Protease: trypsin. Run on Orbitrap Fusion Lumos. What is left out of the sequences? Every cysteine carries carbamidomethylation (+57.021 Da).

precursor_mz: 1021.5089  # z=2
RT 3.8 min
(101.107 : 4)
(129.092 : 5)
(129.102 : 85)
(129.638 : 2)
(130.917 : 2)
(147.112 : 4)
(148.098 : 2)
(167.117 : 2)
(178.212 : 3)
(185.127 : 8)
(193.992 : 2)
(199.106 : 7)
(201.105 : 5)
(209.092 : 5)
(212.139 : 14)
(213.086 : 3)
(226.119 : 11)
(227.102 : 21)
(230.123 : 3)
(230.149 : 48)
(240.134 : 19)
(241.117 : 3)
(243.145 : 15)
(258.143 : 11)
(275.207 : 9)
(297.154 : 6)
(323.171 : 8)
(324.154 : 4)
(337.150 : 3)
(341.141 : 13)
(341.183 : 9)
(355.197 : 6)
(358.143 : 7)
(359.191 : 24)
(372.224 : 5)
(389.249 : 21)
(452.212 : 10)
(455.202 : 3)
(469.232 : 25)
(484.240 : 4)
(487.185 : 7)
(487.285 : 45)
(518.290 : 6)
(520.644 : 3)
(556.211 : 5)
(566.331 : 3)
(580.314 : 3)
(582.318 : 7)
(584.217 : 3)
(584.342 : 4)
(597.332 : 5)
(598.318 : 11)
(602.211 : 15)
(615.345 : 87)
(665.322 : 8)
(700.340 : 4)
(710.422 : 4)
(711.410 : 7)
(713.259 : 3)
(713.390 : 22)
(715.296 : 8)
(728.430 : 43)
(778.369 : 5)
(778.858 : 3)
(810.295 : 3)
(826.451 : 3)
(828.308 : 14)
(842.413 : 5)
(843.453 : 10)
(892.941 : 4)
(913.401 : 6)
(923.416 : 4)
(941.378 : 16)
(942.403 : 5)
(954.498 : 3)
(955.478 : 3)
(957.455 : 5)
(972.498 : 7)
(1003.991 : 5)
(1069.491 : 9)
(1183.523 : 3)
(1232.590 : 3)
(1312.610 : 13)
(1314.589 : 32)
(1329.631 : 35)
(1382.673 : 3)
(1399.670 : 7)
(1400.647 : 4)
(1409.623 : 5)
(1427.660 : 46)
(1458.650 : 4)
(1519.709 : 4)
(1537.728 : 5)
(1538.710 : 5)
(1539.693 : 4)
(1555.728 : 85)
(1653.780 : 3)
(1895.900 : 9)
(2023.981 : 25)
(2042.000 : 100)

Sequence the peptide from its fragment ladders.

The precursor, m/z 1021.5089 with charge state 2+, has neutral mass 2041.003 Da.

In the y series, reading runs from the C-terminus and begins at water plus a proton (19.018):
y1 147.112: +128.094 = K
y2 275.207: +128.095 = K
y3 389.249: +114.042 = N
y4 518.290: +129.041 = E
y5 615.345: +97.055 = P
y6 728.430: +113.085 = L/I
y7 843.453: +115.023 = D
y8 972.498: +129.045 = E
y10 1232.590: +260.092 = possibly E + M
y11 1329.631: +97.041 = P
y13 1555.728: +226.097 = possibly E + P
From the final y ion to the whole peptide (MH+): 486.28 = a gap that this step does not resolve

b ladder as read from the N-terminus, with a proton (1.007) as the base:
b2 258.143: +257.136 = possibly A + W, or E + K, or R + T
b3 359.191: +101.048 = T
b4 487.285: +128.094 = K
b5 584.342: +97.057 = P
b6 713.390: +129.048 = E
b? 1314.589: +601.199 = a gap that this step does not resolve
b? 1427.660: +113.071 = L/I
b? 1895.900: +468.240 = a gap that this step does not resolve
Subtract the last b ion from the whole peptide (MH+, less water): 128.10 = K

Partial sequence: <gap 257.136>TKPEP<gap 260.092>EDLPENKK. Each L may be isoleucine.

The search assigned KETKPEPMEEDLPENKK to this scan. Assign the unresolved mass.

Gap 257.136 -> KE (257.138)
Gap 260.092 -> ME (260.083)
Calculated mass 2041.004 Da; observed 2041.003 Da.

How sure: secure, 99%
Peak annotations:
parent 2042.000
y5 615.345
y1-H2O 129.102
y13 1555.728
a2 230.149
b12 1427.660
b4 487.285
y6 728.430
y11 1329.631
b11 1314.589
b3 359.191
b6 713.390
y3 389.249
internal PE 227.102
b2-H2O 240.134
internal NK 243.145
internal PMEED 602.211
y11-NH3 1312.610
b2 258.143
y5-NH3 598.318
y7 843.453
y2 275.207
b16 1895.900
b3-H2O 341.183
y11^2 665.322
internal PMEEDL 715.296
a12 1399.670
y8 972.498
internal PE-CO 199.106
internal EPME 487.185
internal EPM 358.143
y6-NH3 711.410
y4 518.290
internal KPE 355.197
y13-H2O 1537.728
y13-NH3 1538.710
y3-NH3 372.224
internal PE-H2O 209.092
y13^2 778.369
y5-H2O 597.332
y16^2 957.455
y14^2 842.413
y1 147.112
a1 101.107
b5 584.342
y15^2 892.941
internal PEP 324.154
y12 1458.650
y6-H2O 710.422
y10 1232.590
y8-H2O 954.498
b2-NH3 241.117
y8-NH3 955.478
b14 1653.780
b5-H2O 566.331